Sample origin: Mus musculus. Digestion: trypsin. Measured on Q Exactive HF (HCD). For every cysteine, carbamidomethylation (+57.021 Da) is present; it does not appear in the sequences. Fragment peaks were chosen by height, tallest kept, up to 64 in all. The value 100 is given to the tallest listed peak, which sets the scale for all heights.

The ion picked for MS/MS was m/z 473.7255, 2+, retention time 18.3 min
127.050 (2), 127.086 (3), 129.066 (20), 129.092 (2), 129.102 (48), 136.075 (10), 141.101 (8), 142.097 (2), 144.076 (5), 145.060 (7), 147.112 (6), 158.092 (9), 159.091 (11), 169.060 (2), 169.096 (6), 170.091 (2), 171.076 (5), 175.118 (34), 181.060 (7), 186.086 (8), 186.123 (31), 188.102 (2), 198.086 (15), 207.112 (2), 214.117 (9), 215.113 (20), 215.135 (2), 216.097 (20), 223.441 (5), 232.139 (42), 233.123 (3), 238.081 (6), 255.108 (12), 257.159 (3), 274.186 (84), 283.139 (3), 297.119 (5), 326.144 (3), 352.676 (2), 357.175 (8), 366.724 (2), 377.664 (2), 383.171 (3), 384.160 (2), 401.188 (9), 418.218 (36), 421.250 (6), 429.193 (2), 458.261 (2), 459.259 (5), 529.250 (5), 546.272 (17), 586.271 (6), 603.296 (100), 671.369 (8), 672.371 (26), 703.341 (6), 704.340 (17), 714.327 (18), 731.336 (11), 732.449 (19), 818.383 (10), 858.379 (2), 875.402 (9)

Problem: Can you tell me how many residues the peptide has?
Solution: The peptide is 9 residues long.

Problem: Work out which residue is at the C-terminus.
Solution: R, that is, arginine.

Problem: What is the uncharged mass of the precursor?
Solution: 945.436 Da, i.e. (m/z − 1.00728) × 2.

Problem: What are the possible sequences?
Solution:
- AGSQGQWGR 99%

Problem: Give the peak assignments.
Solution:
- 127.050: internal GS-H2O
- 129.066: b2
- 145.060: internal GS
- 158.092: y1-NH3
- 159.091: immonium W
- 175.118: y1
- 186.086: internal QG
- 188.102: a3
- 198.086: b3-H2O
- 215.113: y2-NH3
- 216.097: b3
- 232.139: y2
- 326.144: b4-H2O
- 401.188: y3-NH3
- 418.218: y3
- 529.250: y4-NH3
- 546.272: y4
- 586.271: y5-NH3
- 603.296: y5
- 714.327: y6-NH3
- 818.383: y7
- 858.379: y8-NH3
- 875.402: y8

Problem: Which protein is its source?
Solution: 7-dehydrocholesterol reductase (Dhcr7, O88455), residues 19 to 27.

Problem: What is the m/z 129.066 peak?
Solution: The peak at m/z 129.066 belongs to b2, i.e. the first 2 residues (AG), charge 1+.

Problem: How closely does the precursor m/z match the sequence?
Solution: Error in ppm: -5.5 (calculated m/z 473.7281).

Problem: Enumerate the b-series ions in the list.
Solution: b2 and b3.